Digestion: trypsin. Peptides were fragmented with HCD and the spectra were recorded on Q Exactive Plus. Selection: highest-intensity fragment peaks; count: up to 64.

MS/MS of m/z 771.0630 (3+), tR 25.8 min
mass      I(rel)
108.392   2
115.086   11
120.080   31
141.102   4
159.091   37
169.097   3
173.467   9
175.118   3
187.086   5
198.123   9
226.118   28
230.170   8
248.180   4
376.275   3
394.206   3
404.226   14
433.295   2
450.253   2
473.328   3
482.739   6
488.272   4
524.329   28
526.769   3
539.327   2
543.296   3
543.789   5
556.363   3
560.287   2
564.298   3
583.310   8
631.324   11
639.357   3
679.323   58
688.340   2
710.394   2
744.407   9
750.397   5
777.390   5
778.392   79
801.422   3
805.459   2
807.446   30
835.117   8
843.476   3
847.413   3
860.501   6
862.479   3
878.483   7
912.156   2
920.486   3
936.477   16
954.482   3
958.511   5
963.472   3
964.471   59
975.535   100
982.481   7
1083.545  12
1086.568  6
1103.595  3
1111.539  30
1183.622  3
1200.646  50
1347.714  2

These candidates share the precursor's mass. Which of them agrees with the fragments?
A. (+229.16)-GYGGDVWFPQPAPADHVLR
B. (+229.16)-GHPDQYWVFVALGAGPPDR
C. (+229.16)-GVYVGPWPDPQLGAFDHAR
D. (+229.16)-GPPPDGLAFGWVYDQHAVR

Answer A: (+229.16)-GYGGDVWFPQPAPADHVLR.

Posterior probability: 0.99
Ion assignments:
Imm-F 120.080
int. PA-CO 141.102
Imm-W 159.091
int. PA 169.097
y1 175.118
int. PQ-CO 198.123
int. PQ 226.118
intact tag 230.170
int. PQPA 394.206
y7++ 404.226
b2 450.253
y9++ 488.272
y4 524.329
y10-H2O++ 543.296
y10-NH3++ 543.789
b4 564.298
y5 639.357
b5 679.323
y6 710.394
a6 750.397
b6 778.392
y7 807.446
y8 878.483
a7 936.477
y9-NH3 958.511
b7 964.471
y9 975.535
a8 1083.545
y10-NH3 1086.568
y10 1103.595
b8 1111.539
y11-NH3 1183.622
y11 1200.646
y12 1347.714